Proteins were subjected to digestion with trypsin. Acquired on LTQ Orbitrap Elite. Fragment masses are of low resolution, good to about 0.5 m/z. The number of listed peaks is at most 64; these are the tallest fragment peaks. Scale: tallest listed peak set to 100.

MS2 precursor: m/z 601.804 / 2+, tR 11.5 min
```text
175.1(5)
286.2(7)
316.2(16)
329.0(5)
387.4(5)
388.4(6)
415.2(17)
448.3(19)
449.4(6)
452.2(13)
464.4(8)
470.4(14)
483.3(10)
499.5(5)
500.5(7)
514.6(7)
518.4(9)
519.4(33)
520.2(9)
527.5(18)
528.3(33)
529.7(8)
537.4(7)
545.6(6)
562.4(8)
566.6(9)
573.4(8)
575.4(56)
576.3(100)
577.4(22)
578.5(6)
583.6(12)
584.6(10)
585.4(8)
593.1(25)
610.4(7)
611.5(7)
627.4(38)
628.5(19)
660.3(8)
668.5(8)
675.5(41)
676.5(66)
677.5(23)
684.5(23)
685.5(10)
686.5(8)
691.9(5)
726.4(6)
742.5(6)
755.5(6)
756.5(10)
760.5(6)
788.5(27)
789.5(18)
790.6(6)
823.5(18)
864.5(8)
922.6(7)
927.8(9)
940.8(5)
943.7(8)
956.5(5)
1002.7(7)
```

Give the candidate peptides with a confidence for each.
- AEDVLVGADSAR (99%)

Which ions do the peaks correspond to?
175.1 is y1, 316.2 is b3, 387.4 is a4, 415.2 is b4, 448.3 is y4, 449.4 is y4 isotope, 500.5 is a5, 519.4 is y5, 520.2 is y5 isotope, 528.3 is b5, 566.6 is y11++, 576.3 is y6, 577.4 is y6 isotope, 593.1 is precursor-H2O++, 627.4 is b6, 628.5 is b6 isotope, 675.5 is y7, 684.5 is b7, 685.5 is b7 isotope, 755.5 is b8, 788.5 is y8, 1002.7 is y10

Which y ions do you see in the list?
y1, y4, y5, y6, y7, y8, y10 and y11.

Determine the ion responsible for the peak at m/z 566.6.
The identity of the m/z 566.6 peak is y11++: the last 11 residues (EDVLVGADSAR), charge 2+.

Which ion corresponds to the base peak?
m/z 576.3 represents y6, namely the last 6 residues (GADSAR), charge 1+.

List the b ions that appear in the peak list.
b3, b4, b5, b6, b7 and b8.